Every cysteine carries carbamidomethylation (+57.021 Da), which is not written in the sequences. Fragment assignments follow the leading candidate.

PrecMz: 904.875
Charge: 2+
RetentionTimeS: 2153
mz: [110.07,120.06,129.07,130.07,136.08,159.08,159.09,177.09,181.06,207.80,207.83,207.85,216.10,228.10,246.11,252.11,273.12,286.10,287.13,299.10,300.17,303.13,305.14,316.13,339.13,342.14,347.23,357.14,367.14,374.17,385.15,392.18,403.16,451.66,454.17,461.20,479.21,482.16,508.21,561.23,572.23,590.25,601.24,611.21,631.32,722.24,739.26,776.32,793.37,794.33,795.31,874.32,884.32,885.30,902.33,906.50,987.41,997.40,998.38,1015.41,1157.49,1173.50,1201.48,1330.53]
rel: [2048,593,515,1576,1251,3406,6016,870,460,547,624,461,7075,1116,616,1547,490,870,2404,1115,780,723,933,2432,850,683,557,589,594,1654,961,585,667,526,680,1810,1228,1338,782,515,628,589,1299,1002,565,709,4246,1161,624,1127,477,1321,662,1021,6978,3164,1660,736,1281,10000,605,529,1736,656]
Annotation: 120.06 is y1 +T, 177.09 is y2 +G, 305.14 is y4 +AG, 392.18 is y5 +S, 479.21 is y6 +S, 794.33 is y8 +WE, 252.11 is b2 +HN, 367.14 is b3 +D, 482.16 is b4 +D, 611.21 is b5 +E, 739.26 is b6 +Q, 902.33 is b7 +Y, 1015.41 is b8 +I, 508.21 is b8^2+, 1201.48 is b9 +W, 601.24 is b9^2+, 1330.53 is b10 +E, 159.08 is y2-H2O, 216.10 is y3-H2O, 287.13 is y4-H2O, 374.17 is y5-H2O, 461.20 is y6-H2O, 590.25 is y7-H2O, 776.32 is y8-H2O, 722.24 is b6-NH3, 884.32 is b7-H2O, 885.30 is b7-NH3, 997.40 is b8-H2O, 998.38 is b8-NH3, 454.17 is a4, 987.41 is a8, 129.07 is AG internal, 228.10 is SSA-H2O internal, 246.11 is SSA internal, 273.12 is SAGG internal, 300.17 is IW internal, 303.13 is SSAG internal, 316.13 is WE internal, 385.15 is WES-H2O internal, 403.16 is WES internal, 110.07 is Imm-H, 136.08 is Imm-Y, 159.09 is Imm-W
Possible sequences:
1. HNDDEQYIWESSAGGT	very strong
Formula: C76H105N21O31
Peptide ends: one end was not made by the enzyme
Order not shown by the fragments: H1-N2, A13-G14

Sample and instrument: Enzyme: trypsin. MS2 spectra: HCD, acquired on Q Exactive.